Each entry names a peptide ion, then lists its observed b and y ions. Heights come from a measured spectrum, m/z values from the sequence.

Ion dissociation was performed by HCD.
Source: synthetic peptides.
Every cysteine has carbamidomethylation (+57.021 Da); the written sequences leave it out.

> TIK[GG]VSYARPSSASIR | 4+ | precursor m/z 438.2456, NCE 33
175.119	11	y1
215.139	9	b2
229.142	2	b3 2+
288.203	5	y2
359.198	2	y7 2+
375.235	10	y3
437.249	4	y8 2+
446.272	4	y4
457.277	8	b3
472.767	30	y9 2+
554.299	38	y10 2+
597.815	100	y11 2+
620.336	3	y6
647.349	28	y12 2+
717.389	14	y7

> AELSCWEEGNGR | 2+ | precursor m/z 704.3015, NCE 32
175.119	6	y1
201.087	100	b2
232.140	10	y2
314.171	18	b3
346.183	6	y3
401.203	8	b4
403.205	43	y4
424.188	1	y7 2+
504.204	11	y8 2+
532.247	47	y5
547.720	2	y9 2+
561.234	2	b5
604.262	2	y10 2+
661.290	65	y6
847.369	80	y7
1007.400	54	y8
1094.432	93	y9
1207.516	24	y10

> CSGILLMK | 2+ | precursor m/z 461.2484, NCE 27
147.113	35	y1
248.070	29	b2
278.153	45	y2
305.091	16	b3
381.233	2	y7 2+
391.237	33	y3
418.175	12	b4
504.321	47	y4
531.260	12	b5
617.405	12	y5
644.344	8	b6
674.427	100	y6
761.459	57	y7
775.384	2	b7

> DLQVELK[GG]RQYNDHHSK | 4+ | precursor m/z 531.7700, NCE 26
147.113	3	y1
229.118	34	b2
234.145	5	y2
254.635	3	y4 2+
357.177	15	b3
371.204	3	y3
456.245	4	b4
476.236	2	y10 3+
501.263	2	b11 3+
508.263	9	y4
513.931	9	y11 3+
556.945	30	y12 3+
589.968	100	y13 3+
592.781	4	y9 2+
632.654	81	y14 3+
670.349	4	y15 3+
698.372	3	b6
713.850	6	y10 2+
737.333	3	y6
770.392	13	y11 2+
834.914	19	y12 2+
884.448	6	y13 2+

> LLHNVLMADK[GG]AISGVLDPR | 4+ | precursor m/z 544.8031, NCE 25
175.119	4	y1
227.175	6	b2
250.645	8	y4 2+
272.172	100	y2
345.719	7	b6 2+
372.206	3	y7 2+
387.199	11	y3
411.239	3	b7 2+
464.267	4	y9 2+
500.283	34	y4
507.613	4	b13 3+
526.620	3	b14 3+
577.346	26	b5
585.336	7	y10 2+
599.351	4	y5
642.849	8	y11 2+
660.858	9	b11 2+
678.367	17	y12 2+
688.374	8	y18 3+
690.430	27	b6
717.400	8	b12 2+
743.405	21	y7
743.888	16	y13 2+
760.916	34	b13 2+
789.427	19	b14 2+
821.470	13	b7
838.961	9	b15 2+
856.489	7	y8
892.507	5	b8
927.526	5	y9